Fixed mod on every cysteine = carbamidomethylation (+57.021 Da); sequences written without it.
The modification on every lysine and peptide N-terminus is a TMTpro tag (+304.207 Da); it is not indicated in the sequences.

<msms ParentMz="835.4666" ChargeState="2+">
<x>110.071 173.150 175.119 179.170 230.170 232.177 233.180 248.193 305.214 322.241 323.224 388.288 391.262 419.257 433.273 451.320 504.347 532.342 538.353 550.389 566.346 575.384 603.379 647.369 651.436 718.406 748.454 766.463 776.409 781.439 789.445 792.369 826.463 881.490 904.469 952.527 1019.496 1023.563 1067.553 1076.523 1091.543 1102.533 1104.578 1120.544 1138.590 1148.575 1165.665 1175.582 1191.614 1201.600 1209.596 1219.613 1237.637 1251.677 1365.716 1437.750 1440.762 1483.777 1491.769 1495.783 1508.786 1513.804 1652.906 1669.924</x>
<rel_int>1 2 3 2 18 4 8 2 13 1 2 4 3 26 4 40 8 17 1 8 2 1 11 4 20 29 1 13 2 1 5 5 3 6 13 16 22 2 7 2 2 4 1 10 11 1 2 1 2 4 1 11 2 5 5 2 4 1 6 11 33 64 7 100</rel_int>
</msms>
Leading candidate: QVDQ(+0.98)LTNDK (99%)
Modifications: deamidation on Q4 | Precursor mass error: +0.4 ppm | Cleavages seen: 7 of 8 | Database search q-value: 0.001 | Observed mass: 1668.919 Da | Stretches of unproven order: T6-N7
Fragment annotation: 305.214 cleaved tag, 433.273 b1, 451.320 y1, 504.347 a2, 532.342 b2, 566.346 y2, 647.369 b3, 776.409 b4, 781.439 y4, 826.463 p-H2O 2+, 1023.563 y6, 1104.578 b7, 1138.590 y7, 1191.614 a8, 1201.600 b8-H2O, 1219.613 b8, 1669.924 p

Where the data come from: organism=Python bivittatus. Recorded for this sample: material: heart ventricle tissue; mixed: pooled feeding timepoints (TMT multiplex). Protease: trypsin. Acquired on Q Exactive HF-X. Where isotope peaks gave a fragment's charge, it was converted to its singly charged m/z.